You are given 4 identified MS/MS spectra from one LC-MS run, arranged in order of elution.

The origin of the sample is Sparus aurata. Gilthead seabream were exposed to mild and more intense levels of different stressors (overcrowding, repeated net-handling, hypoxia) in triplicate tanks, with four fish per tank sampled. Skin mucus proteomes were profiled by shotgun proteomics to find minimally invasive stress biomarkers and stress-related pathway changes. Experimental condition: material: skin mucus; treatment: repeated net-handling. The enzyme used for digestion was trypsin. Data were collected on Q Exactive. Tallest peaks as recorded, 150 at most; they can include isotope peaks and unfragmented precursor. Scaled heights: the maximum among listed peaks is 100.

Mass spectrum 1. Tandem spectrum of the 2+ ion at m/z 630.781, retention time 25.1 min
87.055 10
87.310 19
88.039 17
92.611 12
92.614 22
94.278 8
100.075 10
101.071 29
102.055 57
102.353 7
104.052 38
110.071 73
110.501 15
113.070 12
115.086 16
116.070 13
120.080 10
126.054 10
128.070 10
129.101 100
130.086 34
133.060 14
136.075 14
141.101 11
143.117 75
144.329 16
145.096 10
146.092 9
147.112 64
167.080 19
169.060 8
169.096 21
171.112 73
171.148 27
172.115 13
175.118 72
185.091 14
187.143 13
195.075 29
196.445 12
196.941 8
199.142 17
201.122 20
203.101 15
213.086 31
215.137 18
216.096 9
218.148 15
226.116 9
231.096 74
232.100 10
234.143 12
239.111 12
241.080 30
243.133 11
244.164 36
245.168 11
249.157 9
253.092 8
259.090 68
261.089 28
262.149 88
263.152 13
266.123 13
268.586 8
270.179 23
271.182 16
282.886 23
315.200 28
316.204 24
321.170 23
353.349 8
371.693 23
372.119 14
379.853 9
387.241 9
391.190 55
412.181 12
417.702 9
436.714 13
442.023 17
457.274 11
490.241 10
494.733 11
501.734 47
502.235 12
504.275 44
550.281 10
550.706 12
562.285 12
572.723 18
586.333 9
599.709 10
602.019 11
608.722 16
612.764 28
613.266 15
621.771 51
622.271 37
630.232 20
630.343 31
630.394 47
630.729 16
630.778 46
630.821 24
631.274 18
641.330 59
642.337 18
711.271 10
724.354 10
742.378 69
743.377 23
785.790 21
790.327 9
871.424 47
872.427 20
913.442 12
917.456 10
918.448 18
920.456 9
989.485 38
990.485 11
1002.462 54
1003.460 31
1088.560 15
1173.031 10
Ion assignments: 102.055 [a1], 104.052 [imm(M)], 110.071 [imm(H)], 175.118 [y1], 231.096 [a2], 232.100 [a2 isotope], 241.080 [b2-H2O], 259.090 [b2], 262.149 [y2], 263.152 [y2 isotope], 321.170 [y5 2+], 371.693 [y6 2+], 372.119 [b3-H2O], 391.190 [y3], 501.734 [y8 2+], 502.235 [y8 2+ isotope], 504.275 [y4], 621.771 [parent-H2O 2+], 622.271 [parent-H2O 2+ isotope], 630.778 [parent 2+], 631.274 [parent 2+ isotope], 641.330 [y5], 642.337 [y5 isotope], 742.378 [y6], 743.377 [y6 isotope], 871.424 [y7], 1002.462 [y8], 1003.460 [y8 isotope]
Best candidate: EEMETHLESR (near certain)
Modified residues: none | Elemental formula: C50H81N15O21S | Share of listed intensity explained: 40% | Bonds covered: 8 of 9 | Order not shown by the fragments: none
Likely co-fragmented peptide: AVVATETEAAPAK, 2+, precursor 629.34. Ions: 147.112 [y1], 171.112 [b2], 218.148 [y2], 270.179 [b3], 315.200 [y3], 457.274 [y5], 872.427 [b9], 917.456 [y9]

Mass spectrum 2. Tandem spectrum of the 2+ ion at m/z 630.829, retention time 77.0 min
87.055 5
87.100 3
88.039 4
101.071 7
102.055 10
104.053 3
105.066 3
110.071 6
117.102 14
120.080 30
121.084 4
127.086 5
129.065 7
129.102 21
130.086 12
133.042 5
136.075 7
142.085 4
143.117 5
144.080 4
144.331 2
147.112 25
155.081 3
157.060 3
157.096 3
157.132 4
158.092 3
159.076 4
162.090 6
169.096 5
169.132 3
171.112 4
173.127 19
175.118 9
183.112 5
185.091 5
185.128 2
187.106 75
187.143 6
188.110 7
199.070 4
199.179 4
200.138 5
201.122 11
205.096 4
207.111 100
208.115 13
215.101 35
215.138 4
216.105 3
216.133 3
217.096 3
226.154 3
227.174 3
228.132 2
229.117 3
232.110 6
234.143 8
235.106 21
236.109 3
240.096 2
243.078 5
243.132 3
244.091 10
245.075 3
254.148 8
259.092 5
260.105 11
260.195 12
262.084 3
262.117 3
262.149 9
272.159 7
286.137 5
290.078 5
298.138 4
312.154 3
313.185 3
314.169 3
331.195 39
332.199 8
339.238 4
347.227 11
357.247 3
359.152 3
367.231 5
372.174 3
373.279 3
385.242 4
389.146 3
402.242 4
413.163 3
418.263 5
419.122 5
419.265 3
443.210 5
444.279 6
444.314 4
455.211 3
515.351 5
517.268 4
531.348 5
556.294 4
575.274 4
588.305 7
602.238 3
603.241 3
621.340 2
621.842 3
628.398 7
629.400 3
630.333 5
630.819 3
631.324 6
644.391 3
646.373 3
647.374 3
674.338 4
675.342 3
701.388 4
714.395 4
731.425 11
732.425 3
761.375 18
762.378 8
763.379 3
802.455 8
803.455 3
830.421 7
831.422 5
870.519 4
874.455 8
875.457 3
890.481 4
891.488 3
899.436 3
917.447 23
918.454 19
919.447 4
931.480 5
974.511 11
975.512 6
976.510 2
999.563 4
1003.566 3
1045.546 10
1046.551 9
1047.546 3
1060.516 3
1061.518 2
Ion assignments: 88.039 [imm(D)], 101.071 [imm(Q)], 102.055 [imm(E)], 158.092 [y1-NH3], 173.127 [a2], 175.118 [y1], 183.112 [b2-H2O], 201.122 [b2], 312.154 [b3-H2O], 402.242 [y3], 517.268 [y4], 588.305 [y5], 630.819 [parent 2+], 701.388 [y6], 931.480 [y8], 1060.516 [y9], 1061.518 [y9 isotope]
Best candidate: SLEETLADVQR (very likely)
Modified residues: none | Elemental formula: C52H89N15O21 | Share of listed intensity explained: 9% | Bonds covered: 7 of 10 | Order not shown by the fragments: S1-L2, E4-T5, V9-Q10
Likely co-fragmented peptide: DVAGDASEAALLK, 2+, precursor 630.33. Ions: 147.112 [y1], 215.101 [b2], 260.195 [y2], 286.137 [b3], 373.279 [y3], 444.314 [y4], 515.351 [y5], 644.391 [y6], 731.425 [y7], 974.511 [y10], 1045.546 [y11]

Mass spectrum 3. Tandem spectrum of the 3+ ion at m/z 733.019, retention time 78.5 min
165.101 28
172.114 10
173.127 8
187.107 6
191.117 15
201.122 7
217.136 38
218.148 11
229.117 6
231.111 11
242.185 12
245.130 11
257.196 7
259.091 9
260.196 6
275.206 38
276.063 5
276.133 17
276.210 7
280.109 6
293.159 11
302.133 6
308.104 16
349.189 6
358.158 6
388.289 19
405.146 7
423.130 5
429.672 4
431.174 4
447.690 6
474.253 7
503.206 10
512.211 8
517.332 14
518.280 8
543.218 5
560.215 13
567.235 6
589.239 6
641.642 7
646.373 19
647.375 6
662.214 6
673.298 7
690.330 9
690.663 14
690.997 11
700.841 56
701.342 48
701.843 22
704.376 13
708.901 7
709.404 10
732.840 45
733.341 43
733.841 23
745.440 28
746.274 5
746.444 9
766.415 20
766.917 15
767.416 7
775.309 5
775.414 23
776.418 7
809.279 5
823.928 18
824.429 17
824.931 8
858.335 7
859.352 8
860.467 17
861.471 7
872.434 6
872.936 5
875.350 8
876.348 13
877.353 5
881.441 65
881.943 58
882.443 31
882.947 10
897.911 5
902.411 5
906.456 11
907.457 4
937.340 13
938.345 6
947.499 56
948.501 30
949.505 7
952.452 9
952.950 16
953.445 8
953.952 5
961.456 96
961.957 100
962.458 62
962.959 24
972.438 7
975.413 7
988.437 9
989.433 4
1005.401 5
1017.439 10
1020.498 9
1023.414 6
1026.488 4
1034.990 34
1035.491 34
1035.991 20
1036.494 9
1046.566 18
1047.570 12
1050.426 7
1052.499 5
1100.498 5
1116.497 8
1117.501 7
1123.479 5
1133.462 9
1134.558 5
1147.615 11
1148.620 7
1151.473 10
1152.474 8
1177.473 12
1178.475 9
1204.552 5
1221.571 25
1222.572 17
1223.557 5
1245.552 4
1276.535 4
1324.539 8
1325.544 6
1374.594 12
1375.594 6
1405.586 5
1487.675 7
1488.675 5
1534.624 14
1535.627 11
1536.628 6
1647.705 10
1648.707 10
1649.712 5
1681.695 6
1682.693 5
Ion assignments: 173.127 [TV-CO internal], 187.107 [VS internal], 201.122 [TV internal], 229.117 [VE internal], 242.185 [IK internal], 257.196 [y2-H2O], 259.091 [EE internal], 275.206 [y2], 276.063 [C(cam)D internal], 276.133 [b3], 276.210 [y2 isotope], 280.109 [FC(cam)-CO internal], 302.133 [VSD internal], 308.104 [FC(cam) internal], 358.158 [VEE internal], 388.289 [y3], 423.130 [FC(cam)D internal], 431.174 [SDVE internal], 474.253 [y8 2+], 517.332 [y4], 567.235 [b10-H2O 2+], 646.373 [y5], 647.375 [y5 isotope], 690.330 [y17 3+], 690.663 [y17 3+ isotope], 690.997 [y17 3+ 2nd isotope], 708.901 [y12 2+], 709.404 [y12 2+ isotope], 745.440 [y6], 746.444 [y6 isotope], 766.415 [y13 2+], 766.917 [y13 2+ isotope], 767.416 [y13 2+ 2nd isotope], 823.928 [y14 2+], 824.429 [y14 2+ isotope], 824.931 [y14 2+ 2nd isotope], 860.467 [y7], 861.471 [y7 isotope], 872.434 [y15-H2O 2+], 872.936 [y15-H2O 2+ isotope], 881.441 [y15 2+], 881.943 [y15 2+ isotope], 882.443 [y15 2+ 2nd isotope], 882.947 [y15 2+ 3rd isotope], 937.340 [b8], 938.345 [b8 isotope], 947.499 [y8], 948.501 [y8 isotope], 949.505 [y8 2nd isotope], 952.452 [y16-H2O 2+], 952.950 [y16-NH3 2+], 953.445 [y16-NH3 2+ isotope], 953.952 [y16-NH3 2+ 2nd isotope], 961.456 [y16 2+], 961.957 [y16 2+ isotope], 962.458 [y16 2+ 2nd isotope], 962.959 [y16 2+ 3rd isotope], 1034.990 [y17 2+], 1035.491 [y17 2+ isotope], 1035.991 [y17 2+ 2nd isotope], 1036.494 [y17 2+ 3rd isotope], 1046.566 [y9], 1047.570 [y9 isotope], 1050.426 [b9], 1123.479 [a10], 1133.462 [b10-H2O], 1147.615 [y10], 1148.620 [y10 isotope], 1151.473 [b10], 1152.474 [b10 isotope]
Best candidate: GAFC(cam)DDDRITVSDVEEIKK (near certain)
Modified residues: carbamidomethylation on C4 | Elemental formula: C92H149N25O35S | Share of listed intensity explained: 58% | Bonds covered: 16 of 18 | Order not shown by the fragments: G1-A2

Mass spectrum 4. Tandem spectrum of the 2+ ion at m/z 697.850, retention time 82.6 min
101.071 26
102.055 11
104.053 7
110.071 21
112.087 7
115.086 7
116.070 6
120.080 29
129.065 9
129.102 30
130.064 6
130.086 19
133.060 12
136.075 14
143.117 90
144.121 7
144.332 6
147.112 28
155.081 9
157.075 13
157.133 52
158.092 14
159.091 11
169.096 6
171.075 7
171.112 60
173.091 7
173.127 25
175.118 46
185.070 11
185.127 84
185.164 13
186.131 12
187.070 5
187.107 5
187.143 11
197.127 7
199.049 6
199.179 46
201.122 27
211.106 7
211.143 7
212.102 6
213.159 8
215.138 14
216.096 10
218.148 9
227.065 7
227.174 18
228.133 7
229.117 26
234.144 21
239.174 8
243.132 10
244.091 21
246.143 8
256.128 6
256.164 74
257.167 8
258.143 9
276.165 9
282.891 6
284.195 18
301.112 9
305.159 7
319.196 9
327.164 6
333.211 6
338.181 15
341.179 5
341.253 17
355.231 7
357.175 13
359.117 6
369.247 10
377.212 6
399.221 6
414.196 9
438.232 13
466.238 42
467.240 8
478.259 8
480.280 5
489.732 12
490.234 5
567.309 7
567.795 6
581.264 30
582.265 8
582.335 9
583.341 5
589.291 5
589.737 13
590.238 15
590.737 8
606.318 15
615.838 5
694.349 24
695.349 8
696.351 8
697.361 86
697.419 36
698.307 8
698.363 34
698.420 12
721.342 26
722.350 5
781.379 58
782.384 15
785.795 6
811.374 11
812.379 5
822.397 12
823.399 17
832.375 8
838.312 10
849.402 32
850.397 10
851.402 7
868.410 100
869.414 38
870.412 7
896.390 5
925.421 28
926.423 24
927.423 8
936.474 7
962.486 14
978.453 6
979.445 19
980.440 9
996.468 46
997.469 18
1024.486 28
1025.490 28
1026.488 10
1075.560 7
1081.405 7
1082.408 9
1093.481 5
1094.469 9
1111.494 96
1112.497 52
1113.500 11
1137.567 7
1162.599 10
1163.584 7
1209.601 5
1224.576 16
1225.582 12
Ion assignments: 101.071 [imm(Q)], 112.087 [imm(R-NH3)], 136.075 [imm(Y)], 143.117 [a2], 144.121 [a2 isotope], 158.092 [y1-NH3], 171.112 [b2], 175.118 [y1], 284.195 [b3], 338.181 [y2], 357.175 [IDQ internal], 399.221 [b4], 466.238 [y3], 467.240 [y3 isotope], 489.732 [y8-H2O 2+], 490.234 [y8-H2O 2+ isotope], 581.264 [y4], 582.265 [y4 isotope], 694.349 [y5], 695.349 [y5 isotope], 781.379 [y6], 782.384 [y6 isotope], 868.410 [y7], 869.414 [y7 isotope], 870.412 [y7 2nd isotope], 978.453 [y8-H2O], 979.445 [y8-NH3], 980.440 [y8-NH3 isotope], 996.468 [y8], 997.469 [y8 isotope], 1093.481 [y9-H2O], 1094.469 [y9-NH3], 1111.494 [y9], 1112.497 [y9 isotope], 1113.500 [y9 2nd isotope], 1224.576 [y10], 1225.582 [y10 isotope]
Best candidate: GIIDQSSLDQYR (near certain)
Modified residues: none | Elemental formula: C59H95N17O22 | Share of listed intensity explained: 38% | Bonds covered: 10 of 11 | Order not shown by the fragments: G1-I2